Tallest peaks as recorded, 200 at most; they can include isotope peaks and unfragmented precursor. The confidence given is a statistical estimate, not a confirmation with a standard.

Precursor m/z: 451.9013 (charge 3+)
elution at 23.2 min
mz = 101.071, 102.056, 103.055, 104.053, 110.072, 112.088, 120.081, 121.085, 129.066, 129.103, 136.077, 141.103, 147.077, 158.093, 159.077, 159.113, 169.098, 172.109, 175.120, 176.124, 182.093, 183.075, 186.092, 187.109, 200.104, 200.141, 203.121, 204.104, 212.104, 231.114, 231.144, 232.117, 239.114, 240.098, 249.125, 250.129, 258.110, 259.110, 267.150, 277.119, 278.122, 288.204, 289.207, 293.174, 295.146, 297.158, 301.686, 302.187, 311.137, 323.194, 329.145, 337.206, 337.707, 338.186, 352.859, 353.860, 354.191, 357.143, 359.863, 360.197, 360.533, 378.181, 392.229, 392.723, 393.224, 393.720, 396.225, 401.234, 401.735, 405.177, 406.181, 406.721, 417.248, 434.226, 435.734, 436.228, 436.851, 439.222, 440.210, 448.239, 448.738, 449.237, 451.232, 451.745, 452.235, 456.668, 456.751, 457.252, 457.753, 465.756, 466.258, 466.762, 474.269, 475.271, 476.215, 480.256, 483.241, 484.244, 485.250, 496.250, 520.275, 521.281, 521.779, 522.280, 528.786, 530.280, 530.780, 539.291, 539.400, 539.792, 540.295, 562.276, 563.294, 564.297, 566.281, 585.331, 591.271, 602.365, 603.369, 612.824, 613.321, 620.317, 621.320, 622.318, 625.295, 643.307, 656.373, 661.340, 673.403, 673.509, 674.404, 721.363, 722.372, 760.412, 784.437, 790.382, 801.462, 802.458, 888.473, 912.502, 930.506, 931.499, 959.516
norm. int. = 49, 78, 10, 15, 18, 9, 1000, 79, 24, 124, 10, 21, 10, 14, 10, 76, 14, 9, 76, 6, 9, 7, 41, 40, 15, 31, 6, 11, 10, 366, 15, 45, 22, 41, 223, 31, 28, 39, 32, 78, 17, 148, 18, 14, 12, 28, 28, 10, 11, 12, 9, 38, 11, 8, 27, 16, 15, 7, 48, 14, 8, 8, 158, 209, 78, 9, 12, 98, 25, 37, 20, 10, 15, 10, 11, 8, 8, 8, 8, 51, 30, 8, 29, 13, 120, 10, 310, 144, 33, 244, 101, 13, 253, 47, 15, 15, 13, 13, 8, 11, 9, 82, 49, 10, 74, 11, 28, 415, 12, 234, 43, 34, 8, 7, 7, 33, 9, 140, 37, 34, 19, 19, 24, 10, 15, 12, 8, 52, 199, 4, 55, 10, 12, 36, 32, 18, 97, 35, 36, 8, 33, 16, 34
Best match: EFFEQAKGELR, confident
Mods: none
Formula: C61H92N16O19
Share of listed intensity explained: 73%
Backbone bonds with an ion: 10 of 10
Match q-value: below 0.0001
Neutral mass: 1352.682 Da
Residues whose order the peaks leave open: none
Fragment ions: {"101.071": "Imm-Q", "102.056": "a1", "112.088": "Imm-R-NH3", "120.081": "Imm-F", "121.085": "Imm-F M+1", "158.093": "y1-NH3", "172.109": "internal QA-CO", "175.120": "y1", "176.124": "y1 M+1", "200.104": "internal QA", "200.141": "internal AK", "240.098": "internal EQ-H2O", "249.125": "a2", "250.129": "a2 M+1", "258.110": "internal EQ", "259.110": "b2-H2O", "267.150": "internal FF-CO", "277.119": "b2", "278.122": "b2 M+1", "288.204": "y2", "289.207": "y2 M+1", "293.174": "y5-NH3²⁺", "295.146": "internal FF", "301.686": "y5²⁺", "302.187": "y5²⁺ M+1", "311.137": "internal EQA-H2O", "329.145": "internal EQA", "337.206": "y6²⁺", "337.707": "y6²⁺ M+1", "359.863": "y9³⁺", "360.197": "y9³⁺ M+1", "360.533": "y9³⁺ M+2", "392.229": "y7-H2O²⁺", "392.723": "y7-NH3²⁺", "393.224": "y7-NH3²⁺ M+1", "401.234": "y7²⁺", "401.735": "y7²⁺ M+1", "405.177": "internal FEQ", "406.181": "internal FEQ M+1", "417.248": "y3", "456.751": "y8-H2O²⁺", "457.252": "y8-H2O²⁺ M+1", "457.753": "y8-H2O²⁺ M+2", "465.756": "y8²⁺", "466.258": "y8²⁺ M+1", "466.762": "y8²⁺ M+2", "474.269": "y4", "475.271": "y4 M+1", "476.215": "internal FEQA", "530.280": "y9-H2O²⁺", "530.780": "y9-NH3²⁺", "539.291": "y9²⁺", "539.792": "y9²⁺ M+1", "540.295": "y9²⁺ M+2", "602.365": "y5", "603.369": "y5 M+1", "612.824": "y10²⁺", "613.321": "y10²⁺ M+1", "656.373": "y6-NH3", "673.403": "y6", "674.404": "y6 M+1", "784.437": "y7-NH3", "801.462": "y7", "802.458": "y7 M+1", "912.502": "y8-H2O", "930.506": "y8"}
Looks chimeric with: SVLPAQVVSHYR [z=3] - b2 187.109, y2 338.186, y4 562.276, y5 661.340, y6 760.412, y7 888.473, y8 959.516

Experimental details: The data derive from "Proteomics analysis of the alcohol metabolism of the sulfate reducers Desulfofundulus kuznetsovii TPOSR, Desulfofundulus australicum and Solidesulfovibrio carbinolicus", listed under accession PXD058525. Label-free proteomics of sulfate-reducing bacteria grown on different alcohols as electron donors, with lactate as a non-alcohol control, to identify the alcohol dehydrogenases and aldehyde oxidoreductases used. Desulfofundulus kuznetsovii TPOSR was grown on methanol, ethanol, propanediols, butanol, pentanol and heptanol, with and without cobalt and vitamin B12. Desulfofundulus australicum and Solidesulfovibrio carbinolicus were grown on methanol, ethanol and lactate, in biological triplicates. The proteins had been digested by trypsin. The fragmentation method was HCD, and the measurements were made on Orbitrap Exploris 480.